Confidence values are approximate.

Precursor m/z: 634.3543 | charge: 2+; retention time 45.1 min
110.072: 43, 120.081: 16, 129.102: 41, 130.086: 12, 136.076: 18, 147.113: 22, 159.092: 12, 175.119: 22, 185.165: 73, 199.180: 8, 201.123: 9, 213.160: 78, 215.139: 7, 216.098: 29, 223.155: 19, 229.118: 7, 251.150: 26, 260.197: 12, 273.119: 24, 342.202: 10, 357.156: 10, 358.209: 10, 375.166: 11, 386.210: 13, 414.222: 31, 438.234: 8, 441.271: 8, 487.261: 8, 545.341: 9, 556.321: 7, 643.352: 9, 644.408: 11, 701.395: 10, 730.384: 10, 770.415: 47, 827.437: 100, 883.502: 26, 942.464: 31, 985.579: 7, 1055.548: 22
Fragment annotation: 175.119 y1+ +R, 556.321 y5+, 643.352 y6+ +S, 730.384 y7+ +S, 827.437 y8+ +P, 414.222 y8++, 942.464 y9+ +D, 1055.548 y10+ +I, 213.160 b2+ +VL, 441.271 b4+ +ID, 185.165 a2+, 201.123 int. ID-CO, 229.118 int. ID, 342.202 int. LID
Assignment: VLIDPSSGLPNR [0.99]
Calculated mass: 1266.6932 Da; Precursor mass error: +0.7 ppm; Cleavages seen: 7 of 11; Species: Mus musculus; Neutral mass: 1266.694 Da

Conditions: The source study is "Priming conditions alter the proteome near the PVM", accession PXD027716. Species sampled: Mus musculus. The study maps proteins near the Toxoplasma gondii parasitophorous vacuole membrane in infected mouse bone marrow-derived dendritic cells primed in different ways (unprimed, Pam3CSK4, IFN gamma, IFN gamma plus Pam3CSK4). Vacuole membrane regions or GBP2-positive vacuole regions were photo-biotinylated by AutoSTOMP, enriched and identified by label-free proteomics. Only one run is deposited here. Methanol-fixed infected cells (2 h post-infection) stained for GBP2 and T. gondii; AutoSTOMP 2-photon photo-biotinylation of target regions; urea/SDS lysis, streptavidin bead enrichment, SDS elution, trypsin digestion; label-free LC-MS/MS on Q Exactive HF. Recorded for this sample: strain: T. gondii ME49 expressing GFP and luciferase; material: bone marrow-derived dendritic cells; treatment: Toxoplasma gondii infection; time: 2 h post-infection. Enzyme: trypsin. Note that the data were acquired on Q Exactive HF with HCD fragmentation.